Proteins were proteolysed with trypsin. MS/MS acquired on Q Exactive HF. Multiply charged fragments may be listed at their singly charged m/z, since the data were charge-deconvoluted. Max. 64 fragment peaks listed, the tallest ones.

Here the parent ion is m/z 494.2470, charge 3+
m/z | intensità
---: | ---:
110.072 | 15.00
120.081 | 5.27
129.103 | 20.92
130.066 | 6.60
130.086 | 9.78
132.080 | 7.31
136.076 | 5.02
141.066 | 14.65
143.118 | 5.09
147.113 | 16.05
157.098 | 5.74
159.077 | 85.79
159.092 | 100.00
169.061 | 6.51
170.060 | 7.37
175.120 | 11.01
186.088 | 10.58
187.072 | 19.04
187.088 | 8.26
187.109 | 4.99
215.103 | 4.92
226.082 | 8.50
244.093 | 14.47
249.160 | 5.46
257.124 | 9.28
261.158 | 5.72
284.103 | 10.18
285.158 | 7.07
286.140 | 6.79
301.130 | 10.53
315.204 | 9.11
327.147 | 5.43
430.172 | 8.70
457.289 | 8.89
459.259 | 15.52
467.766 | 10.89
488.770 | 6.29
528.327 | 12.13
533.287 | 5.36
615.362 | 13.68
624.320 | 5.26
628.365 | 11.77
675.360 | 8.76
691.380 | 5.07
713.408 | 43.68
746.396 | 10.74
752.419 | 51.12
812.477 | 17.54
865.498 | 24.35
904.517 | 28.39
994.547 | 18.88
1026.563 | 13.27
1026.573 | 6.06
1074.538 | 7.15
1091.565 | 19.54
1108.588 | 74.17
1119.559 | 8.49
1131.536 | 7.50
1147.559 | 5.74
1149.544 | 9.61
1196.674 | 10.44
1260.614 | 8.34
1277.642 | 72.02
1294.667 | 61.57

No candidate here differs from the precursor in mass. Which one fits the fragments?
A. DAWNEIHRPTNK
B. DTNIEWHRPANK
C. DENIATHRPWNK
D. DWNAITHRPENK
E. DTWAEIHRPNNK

Choice A (DAWNEIHRPTNK). Ion matches (b and y): 10 for A, 3 for B, 2 for C, 4 for D and 3 for E.

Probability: 99%
Identified fragments:
110.07,imm H
129.10,y1-H2O
130.09,y1-NH3
147.11,y1
159.08,a2
159.09,imm W
169.06,b2-H2O
187.07,b2
226.08,int NE-H2O
244.09,int NE
261.16,y2
301.13,int WN
430.17,int WNE
459.26,y4
488.77,y8-H2O^2+
615.36,y5
752.42,y6
865.50,y7
994.55,y8
1091.57,y9-NH3
1108.59,y9
1277.64,y10-NH3
1294.67,y10